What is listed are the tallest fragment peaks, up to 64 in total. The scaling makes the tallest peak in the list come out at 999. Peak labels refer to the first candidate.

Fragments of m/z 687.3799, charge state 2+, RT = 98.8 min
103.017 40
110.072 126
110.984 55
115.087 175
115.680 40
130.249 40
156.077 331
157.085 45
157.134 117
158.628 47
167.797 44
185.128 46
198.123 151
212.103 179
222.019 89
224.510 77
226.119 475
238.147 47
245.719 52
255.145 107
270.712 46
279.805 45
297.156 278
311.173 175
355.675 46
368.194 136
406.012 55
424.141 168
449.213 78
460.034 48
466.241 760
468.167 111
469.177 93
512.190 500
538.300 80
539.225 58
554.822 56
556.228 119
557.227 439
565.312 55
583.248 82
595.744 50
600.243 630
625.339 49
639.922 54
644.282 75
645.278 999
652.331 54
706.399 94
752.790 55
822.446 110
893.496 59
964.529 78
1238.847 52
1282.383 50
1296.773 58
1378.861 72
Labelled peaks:
156.077	y1
255.145	y2
466.241	y4
565.312	y5
652.331	y6
822.446	y8
893.496	y9
964.529	y10
185.128	b2
449.213	y4-NH3
157.134	a2
297.156	int PQA
311.173	int VPN
368.194	int PQAA
538.300	int PQAAGL
110.072	immonium H
Match: AIPQAAGLSVPNVH
Confidence: confident
Modifications: none | Elemental formula: C61H100N18O18 | Calculated monoisotopic mass: 1372.7463 Da | Precursor mass error: -0.8 ppm | Intensity explained: 31% | Bond coverage: 9 of 13 | From protein: Polypyrimidine tract-binding protein 1 (PTBP1, P26599) | Organism: Homo sapiens | Observed mass: 1372.745 Da | Residues the ladder does not order: A1-I2, P3-Q4, G7-L8, P11-N12

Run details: Origin (species): Homo sapiens. Cell lysis, HLA class I capture with W6/32 or HLA-DR capture with L243 on Protein A Sepharose, acetic acid elution, MWCO filtration, C18 StageTip desalting; nanoLC-MS/MS on in-house C18 columns, Orbitrap Elite (patients) or Fusion Lumos (cell lines). Sample conditions: material: peripheral blood mononuclear cells; clinical group: acute myeloid leukemia; extract: HLA-bound peptides (immunoprecipitation). No protease was added before measurement. Tandem mass spectra were obtained by HCD.